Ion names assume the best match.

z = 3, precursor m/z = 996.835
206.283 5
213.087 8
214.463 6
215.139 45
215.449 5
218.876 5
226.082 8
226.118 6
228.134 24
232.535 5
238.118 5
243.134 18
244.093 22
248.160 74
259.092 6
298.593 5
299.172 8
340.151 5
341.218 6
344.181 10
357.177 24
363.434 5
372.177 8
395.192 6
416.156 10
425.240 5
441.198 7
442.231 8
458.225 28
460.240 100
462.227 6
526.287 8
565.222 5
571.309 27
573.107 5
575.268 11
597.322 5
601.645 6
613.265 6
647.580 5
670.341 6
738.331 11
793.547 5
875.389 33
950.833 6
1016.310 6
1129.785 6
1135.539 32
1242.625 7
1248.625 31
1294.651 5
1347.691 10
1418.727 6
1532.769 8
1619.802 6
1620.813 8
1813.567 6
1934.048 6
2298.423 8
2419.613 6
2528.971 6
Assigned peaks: 248.160 y2 +TK, 460.240 y4 +PD, 575.268 y5 +D, 738.331 y6 +Y, 875.389 y7 +H, 1135.539 y9 +FI, 1248.625 y10 +L, 1347.691 y11 +V, 1418.727 y12 +A, 1532.769 y13 +N, 1619.802 y14 +S, 215.139 b2 +TL, 344.181 b3 +E, 458.225 b4 +N, 571.309 b5 +L, 442.231 y4-H2O, 441.198 b4-NH3, 213.087 internal-DP, 226.082 internal-EN-H2O, 228.134 internal-NL, 243.134 internal-LE, 244.093 internal-EN, 259.092 internal-EE, 299.172 internal-NLA, 357.177 internal-LEN, 372.177 internal-LEE, 416.156 internal-HYD, 1620.813 y14 M+1
Candidate: TLENLALEEIDQSNAVLFIHYDPDTK (confident)
Mods: none
Elemental formula: C133H206N32O46
Monoisotopic mass: 2987.4764 Da
Bond coverage: 15 of 25
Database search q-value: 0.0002
Order taken from the database: T1-L2, A6-Q12, F18-I19, P23-D24, T25-K26

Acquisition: Enzyme used for proteolysis: trypsin. The mass spectrometer was Q Exactive.